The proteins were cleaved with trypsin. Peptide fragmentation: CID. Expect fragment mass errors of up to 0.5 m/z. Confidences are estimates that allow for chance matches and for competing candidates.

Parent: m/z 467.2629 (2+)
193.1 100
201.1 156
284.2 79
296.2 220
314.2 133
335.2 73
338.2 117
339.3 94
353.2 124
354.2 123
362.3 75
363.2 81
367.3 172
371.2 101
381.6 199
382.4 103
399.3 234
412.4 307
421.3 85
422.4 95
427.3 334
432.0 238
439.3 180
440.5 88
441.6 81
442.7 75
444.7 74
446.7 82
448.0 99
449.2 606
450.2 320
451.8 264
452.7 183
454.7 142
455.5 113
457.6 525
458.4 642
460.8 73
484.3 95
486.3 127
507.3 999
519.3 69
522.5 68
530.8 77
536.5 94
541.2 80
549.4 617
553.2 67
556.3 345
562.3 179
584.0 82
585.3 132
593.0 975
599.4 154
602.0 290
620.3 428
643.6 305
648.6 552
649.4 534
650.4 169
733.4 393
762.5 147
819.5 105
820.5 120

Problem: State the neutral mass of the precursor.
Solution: 932.511 Da, where the mass equals 2 times (m/z − 1.00728).

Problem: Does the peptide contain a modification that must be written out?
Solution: No, nothing to report.

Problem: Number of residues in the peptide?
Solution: Peptide length = 9 residues.

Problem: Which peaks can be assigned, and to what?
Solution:
363.2  y3 +GMR
450.2  y4 +S
507.3  y5 +G
620.3  y6 +I
733.4  y7 +L
367.3  y7++
820.5  y8 +S
201.1  b2 +IS
314.2  b3 +L
427.3  b4 +I
484.3  b5 +G
296.2  b3-H2O
553.2  b6-H2O
399.3  a4
458.4  p-H2O++

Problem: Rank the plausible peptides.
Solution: ISLIGSGMR
P(correct): 0.99

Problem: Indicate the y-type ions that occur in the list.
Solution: y3, y4, y5, y6, y7 and y8.